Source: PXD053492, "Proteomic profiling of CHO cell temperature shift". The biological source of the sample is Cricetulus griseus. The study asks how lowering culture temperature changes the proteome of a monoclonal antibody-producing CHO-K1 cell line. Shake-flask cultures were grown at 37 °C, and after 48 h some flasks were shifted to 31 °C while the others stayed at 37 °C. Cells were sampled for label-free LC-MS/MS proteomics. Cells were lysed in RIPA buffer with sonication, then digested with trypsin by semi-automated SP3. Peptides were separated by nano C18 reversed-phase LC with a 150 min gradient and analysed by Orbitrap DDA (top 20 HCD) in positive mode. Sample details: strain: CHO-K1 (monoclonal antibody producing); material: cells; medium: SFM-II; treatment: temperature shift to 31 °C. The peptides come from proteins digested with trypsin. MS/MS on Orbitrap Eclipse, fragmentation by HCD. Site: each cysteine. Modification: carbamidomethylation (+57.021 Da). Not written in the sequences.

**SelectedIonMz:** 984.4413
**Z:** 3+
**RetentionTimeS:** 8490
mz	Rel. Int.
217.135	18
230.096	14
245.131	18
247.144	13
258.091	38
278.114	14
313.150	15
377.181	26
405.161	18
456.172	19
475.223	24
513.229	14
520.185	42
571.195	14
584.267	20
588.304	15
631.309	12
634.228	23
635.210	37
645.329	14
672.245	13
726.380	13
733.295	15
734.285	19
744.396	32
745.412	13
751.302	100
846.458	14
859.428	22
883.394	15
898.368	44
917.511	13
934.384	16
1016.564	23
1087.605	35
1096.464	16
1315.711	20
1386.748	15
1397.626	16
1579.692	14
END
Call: IMTELGVDPDQDTYVNYVFPCFDNV
Reliability: 0.90
PTMs: only the fixed ones
Elemental formula: C132H191N29O44S2
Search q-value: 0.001
From protein: Leucine-rich PPR motif-containing protein, mitochondrial (Lrpprc, G3GV47)
Position in protein: 463-487
Precursor neutral mass: 2950.302 Da
Cleavage: one end was not made by the enzyme
Fragment assignments: 751.302 (y6) | 898.368 (y7) | 520.185 (int. PCFD) | 744.396 (b7) | 377.181 (int. YVN) | 475.223 (b4) | 634.228 (int. PCFDN) | 859.428 (b8) | 456.172 (int. DPDQ) | 734.285 (y6-NH3) | 217.135 (a2) | 405.161 (int. FPC) | 245.131 (b2) | 1397.626 (b13-H2O) | 588.304 (b5) | 733.295 (y6-H2O) | 645.329 (b6) | 726.380 (b7-H2O)